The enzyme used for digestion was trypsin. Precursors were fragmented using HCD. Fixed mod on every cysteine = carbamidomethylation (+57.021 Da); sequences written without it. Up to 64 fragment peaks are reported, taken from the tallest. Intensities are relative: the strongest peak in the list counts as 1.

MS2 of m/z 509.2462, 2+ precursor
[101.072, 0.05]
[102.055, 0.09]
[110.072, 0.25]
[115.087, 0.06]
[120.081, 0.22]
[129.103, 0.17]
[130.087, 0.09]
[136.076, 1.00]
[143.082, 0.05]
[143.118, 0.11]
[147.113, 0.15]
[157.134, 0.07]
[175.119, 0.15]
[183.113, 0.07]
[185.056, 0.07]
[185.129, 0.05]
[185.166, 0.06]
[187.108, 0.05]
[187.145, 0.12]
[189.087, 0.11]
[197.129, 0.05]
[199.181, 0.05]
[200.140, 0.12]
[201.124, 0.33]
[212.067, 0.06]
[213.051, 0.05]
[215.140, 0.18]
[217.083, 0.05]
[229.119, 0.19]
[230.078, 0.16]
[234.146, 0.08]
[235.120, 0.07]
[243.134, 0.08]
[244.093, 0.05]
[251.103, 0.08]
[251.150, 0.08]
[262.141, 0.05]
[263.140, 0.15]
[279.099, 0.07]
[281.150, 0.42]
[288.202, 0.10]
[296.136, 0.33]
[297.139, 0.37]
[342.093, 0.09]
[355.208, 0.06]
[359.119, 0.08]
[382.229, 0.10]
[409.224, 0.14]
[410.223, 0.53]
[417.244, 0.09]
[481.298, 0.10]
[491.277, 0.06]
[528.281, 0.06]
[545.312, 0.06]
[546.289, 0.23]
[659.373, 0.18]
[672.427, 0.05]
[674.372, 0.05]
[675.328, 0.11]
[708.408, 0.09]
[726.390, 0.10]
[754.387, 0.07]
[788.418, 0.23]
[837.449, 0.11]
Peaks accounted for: imm. E at 102.055, y1 at 175.119, b2-H2O at 212.067, b2-NH3 at 213.051, b2 at 230.078, y2 at 288.202, b3-NH3 at 342.093, b3 at 359.119, y3 at 417.244, y4-H2O at 528.281, y4 at 546.289, y5 at 659.373, y6 at 788.418
Best candidate: DNELEELR (99%)
Mods: none | Chemical formula: C41H68N12O18 | Theoretical neutral mass: 1016.4775 Da | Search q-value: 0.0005